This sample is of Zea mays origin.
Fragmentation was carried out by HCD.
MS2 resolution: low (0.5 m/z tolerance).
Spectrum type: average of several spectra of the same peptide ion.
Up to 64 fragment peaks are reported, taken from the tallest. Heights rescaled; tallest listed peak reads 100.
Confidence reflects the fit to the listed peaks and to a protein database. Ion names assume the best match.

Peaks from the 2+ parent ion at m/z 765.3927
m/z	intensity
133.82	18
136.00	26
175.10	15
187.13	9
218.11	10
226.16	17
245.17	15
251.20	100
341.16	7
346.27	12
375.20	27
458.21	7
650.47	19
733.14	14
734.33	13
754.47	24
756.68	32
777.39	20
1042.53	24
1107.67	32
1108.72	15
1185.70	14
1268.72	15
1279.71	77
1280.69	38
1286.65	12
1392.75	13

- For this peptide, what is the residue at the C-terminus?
  It is lysine (K).

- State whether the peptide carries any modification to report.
  Yes, it bears carbamidomethylation on C10.

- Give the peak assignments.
  226.16 y2-H2O; 251.20 b2; 458.21 y4; 754.47 b7; 756.68 precursor-H2O^2; 1107.67 y10; 1108.72 y10 isotope; 1185.70 b11; 1268.72 b12-H2O; 1279.71 y12; 1280.69 y12 isotope; 1286.65 b12; 1392.75 y13

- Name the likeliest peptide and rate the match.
  HLGDFLATGC[Carbamidomethyl]ITPK
ID confidence: firm, 99%

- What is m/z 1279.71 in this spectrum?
  At m/z 1279.71: y12, corresponding to the last 12 residues (GDFLATGCITPK), charge 1+.

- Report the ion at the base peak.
  m/z 251.20: b2, the first 2 residues (HL), charge 1+.

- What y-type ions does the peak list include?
  y4, y10, y12 and y13.